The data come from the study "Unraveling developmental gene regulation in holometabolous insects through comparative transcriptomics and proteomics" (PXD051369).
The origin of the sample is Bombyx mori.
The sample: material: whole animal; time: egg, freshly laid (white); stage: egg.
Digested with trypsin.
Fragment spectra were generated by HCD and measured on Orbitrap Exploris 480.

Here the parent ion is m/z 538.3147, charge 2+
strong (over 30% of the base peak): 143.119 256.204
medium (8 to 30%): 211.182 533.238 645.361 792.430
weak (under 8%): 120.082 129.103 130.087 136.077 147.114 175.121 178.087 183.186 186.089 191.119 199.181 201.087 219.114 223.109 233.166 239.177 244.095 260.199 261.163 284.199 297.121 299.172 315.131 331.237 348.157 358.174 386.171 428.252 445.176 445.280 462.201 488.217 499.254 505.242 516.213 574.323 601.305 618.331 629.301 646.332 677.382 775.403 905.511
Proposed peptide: [+57.0215]-LIFAENAIK, 0.90
Modified residues: carbamidomethylation on the N-terminus
Calculated monoisotopic mass: 1074.6073 Da
Error: +7.0 ppm
Share of listed intensity explained: 82%
Backbone bonds with an ion: 8 of 8
Measured neutral mass: 1074.615 Da
Stretches of unproven order: none
Ion assignments: immonium F (120.082) | y(1)-H2O (129.103) | y(1)-NH3 (130.087) | a(1) (143.119) | y(1) (147.114) | int(NA) (186.089) | int(FA-CO) (191.119) | int(AE) (201.087) | int(FA) (219.114) | int(IF-CO) (233.166) | int(EN) (244.095) | a(2) (256.204) | y(2) (260.199) | int(IF) (261.163) | b(2) (284.199) | int(AEN-H2O) (297.121) | int(NAI) (299.172) | int(AEN) (315.131) | y(3) (331.237) | int(FAE) (348.157) | int(AENA) (386.171) | y(4)-NH3 (428.252) | y(4) (445.280) | int(FAEN) (462.201) | y(5) (574.323) | y(6) (645.361) | y(7)-NH3 (775.403) | y(7) (792.430) | y(8) (905.511)